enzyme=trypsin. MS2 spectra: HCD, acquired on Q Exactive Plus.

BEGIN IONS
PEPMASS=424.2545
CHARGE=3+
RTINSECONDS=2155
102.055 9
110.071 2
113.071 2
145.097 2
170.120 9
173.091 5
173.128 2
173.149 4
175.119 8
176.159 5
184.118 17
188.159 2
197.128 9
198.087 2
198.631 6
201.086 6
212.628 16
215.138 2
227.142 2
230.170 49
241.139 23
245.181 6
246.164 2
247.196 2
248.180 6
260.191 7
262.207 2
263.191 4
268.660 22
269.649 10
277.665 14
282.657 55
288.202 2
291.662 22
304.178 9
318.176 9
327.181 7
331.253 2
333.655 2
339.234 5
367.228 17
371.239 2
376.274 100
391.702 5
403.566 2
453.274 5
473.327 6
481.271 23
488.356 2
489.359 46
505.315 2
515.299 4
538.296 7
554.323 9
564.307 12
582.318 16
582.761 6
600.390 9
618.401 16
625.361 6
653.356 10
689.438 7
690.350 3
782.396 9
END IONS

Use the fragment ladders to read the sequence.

With m/z 424.2545 and charge 3+, the precursor has a neutral mass of 1269.742 Da.

The y series is read from the C-terminus and starts from water plus a proton (19.018):
y1 376.274: +357.256 = K(+229.16)
y2 489.359: +113.085 = L/I
y3 618.401: +129.042 = E
y4 689.438: +71.037 = A
Subtract the last y ion from the whole peptide (MH+): 581.31 = a gap, left open

b series | from N-terminus | start H+ (1.007):
b1 367.228: +366.221 = H with the terminal +229.16
b? 481.271: +114.043 = tentatively N, or G + G
b? 582.318: +101.047 = T
b? 653.356: +71.038 = A
b? 782.396: +129.040 = E
Step from the final b ion to the whole peptide (MH+ - H2O): 470.34 = a gap, perhaps K(+229.16) + L/I

Putting the steps together: (tmt)-H{114.043}TAELK(tmt). This is not a full sequence. Any L could be I.

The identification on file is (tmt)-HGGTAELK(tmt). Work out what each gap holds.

- GG: calculated 114.043, observed 114.043
Calculated mass 1269.745 Da; observed 1269.742 Da.

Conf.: 99%
Explained peaks:
102.055,E immonium
110.071,H immonium
145.097,internal TA-CO
173.091,internal TA
184.118,b1(2+)
201.086,internal AE
212.628,b2(2+)
230.170,intact tag
241.139,b3(2+)
245.181,y2(2+)
282.657,b4-H2O(2+)
291.662,b4(2+)
318.176,b5-H2O(2+)
327.181,b5(2+)
339.234,a1
367.228,b1
376.274,y1
391.702,b6(2+)
453.274,a3
481.271,b3
489.359,y2
554.323,a4
564.307,b4-H2O
582.318,b4
600.390,y3-H2O
618.401,y3
625.361,a5
653.356,b5
689.438,y4
782.396,b6